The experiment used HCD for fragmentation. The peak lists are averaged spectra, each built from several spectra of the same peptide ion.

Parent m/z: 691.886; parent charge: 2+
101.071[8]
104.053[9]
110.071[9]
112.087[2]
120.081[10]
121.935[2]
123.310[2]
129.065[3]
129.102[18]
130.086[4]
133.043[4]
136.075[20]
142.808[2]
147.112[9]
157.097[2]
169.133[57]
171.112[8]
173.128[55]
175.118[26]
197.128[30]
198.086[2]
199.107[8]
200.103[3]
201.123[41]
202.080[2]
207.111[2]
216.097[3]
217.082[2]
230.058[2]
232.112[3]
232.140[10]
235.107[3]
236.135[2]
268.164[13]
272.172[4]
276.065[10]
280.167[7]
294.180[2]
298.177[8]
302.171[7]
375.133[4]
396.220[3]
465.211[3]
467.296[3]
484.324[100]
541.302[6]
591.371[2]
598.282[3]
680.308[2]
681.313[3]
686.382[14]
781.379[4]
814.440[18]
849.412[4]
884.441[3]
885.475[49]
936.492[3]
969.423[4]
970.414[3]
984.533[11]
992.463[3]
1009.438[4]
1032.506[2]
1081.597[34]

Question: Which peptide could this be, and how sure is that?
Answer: SLTPVAQSDPLVR
Assignment confidence: 99%

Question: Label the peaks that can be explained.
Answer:
101.071 imm(Q)
112.087 imm(R-NH3)
169.133 int PV-CO
171.112 int VA
173.128 a2
175.118 y1
197.128 int PV
198.086 int QS-H2O
199.107 int TP
200.103 int AQ
201.123 b2
216.097 int QS
268.164 int PVA
280.167 int TPV-H2O
298.177 int TPV
302.171 b3
396.220 int PVAQ
467.296 y4-NH3
484.324 y4
541.302 y10^2
598.282 int PVAQSD
686.382 y6
814.440 y7
885.475 y8
1081.597 y10

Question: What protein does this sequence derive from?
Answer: Caprin-1 (Caprin1, Q60865), residues 341 to 353.

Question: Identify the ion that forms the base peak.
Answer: The ion y4 gives the peak at m/z 484.324; it corresponds to the last 4 residues (PLVR), charge 1+.

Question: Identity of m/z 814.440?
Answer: The peak at m/z 814.440 is assigned to y7, which represents the last 7 residues (QSDPLVR), charge 1+.

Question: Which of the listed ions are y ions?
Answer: y1, y4, y6, y7, y8 and y10.